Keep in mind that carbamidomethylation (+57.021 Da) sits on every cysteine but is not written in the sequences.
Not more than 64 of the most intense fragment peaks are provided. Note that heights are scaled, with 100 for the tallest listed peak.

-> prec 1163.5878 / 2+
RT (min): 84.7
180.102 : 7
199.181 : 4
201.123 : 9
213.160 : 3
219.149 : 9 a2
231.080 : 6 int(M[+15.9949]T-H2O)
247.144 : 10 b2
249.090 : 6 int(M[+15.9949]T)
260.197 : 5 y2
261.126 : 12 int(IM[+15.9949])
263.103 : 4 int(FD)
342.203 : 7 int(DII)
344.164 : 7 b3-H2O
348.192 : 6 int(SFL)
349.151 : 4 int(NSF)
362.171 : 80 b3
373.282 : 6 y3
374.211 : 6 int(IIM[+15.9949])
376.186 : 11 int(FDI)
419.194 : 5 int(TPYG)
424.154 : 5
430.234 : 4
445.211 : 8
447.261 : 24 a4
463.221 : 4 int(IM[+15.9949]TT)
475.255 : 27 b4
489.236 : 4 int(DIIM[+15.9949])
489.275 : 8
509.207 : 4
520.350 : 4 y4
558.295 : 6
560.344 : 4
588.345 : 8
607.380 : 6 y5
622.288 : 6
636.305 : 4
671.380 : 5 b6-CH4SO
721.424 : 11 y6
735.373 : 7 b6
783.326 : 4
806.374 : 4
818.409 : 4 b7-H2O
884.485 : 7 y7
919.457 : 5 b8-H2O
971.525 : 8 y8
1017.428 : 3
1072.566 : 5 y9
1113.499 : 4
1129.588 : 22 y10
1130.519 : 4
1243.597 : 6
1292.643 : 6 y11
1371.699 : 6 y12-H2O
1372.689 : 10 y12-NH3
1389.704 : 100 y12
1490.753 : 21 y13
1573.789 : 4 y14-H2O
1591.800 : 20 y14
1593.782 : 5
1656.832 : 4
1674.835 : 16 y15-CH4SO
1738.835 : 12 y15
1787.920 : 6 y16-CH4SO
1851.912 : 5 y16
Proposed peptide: VFDIIM[+15.9949]TTPYGTSYNSFLLK
Estimated probability: 0.99
Also possible: none in contention
Modified residues: oxidation on M6 | Chemical formula: C109H164N22O32S | Theoretical neutral mass: 2325.1603 Da | Explained intensity: 82% | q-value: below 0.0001 | Protein: Type A flavoprotein, putative (EHI_096710, B1N2F9) | Residues: 22-41 | Protein's organism: Entamoeba histolytica | Measured neutral mass: 2325.161 Da | Order taken from the database: V1-F2, L19-K20

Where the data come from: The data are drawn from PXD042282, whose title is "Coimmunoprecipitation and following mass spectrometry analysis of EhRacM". Sample species: Entamoeba histolytica HM-1:IMSS. Sample details: strain: HM-1:IMSS; material: trophozoites; genotype: empty vector (pEhEx-HA mock); treatment: DSP crosslinking; medium: BIS medium; extract: anti-HA co-immunoprecipitation eluate. Proteolysis was carried out with trypsin. Recorded on Orbitrap Fusion Lumos.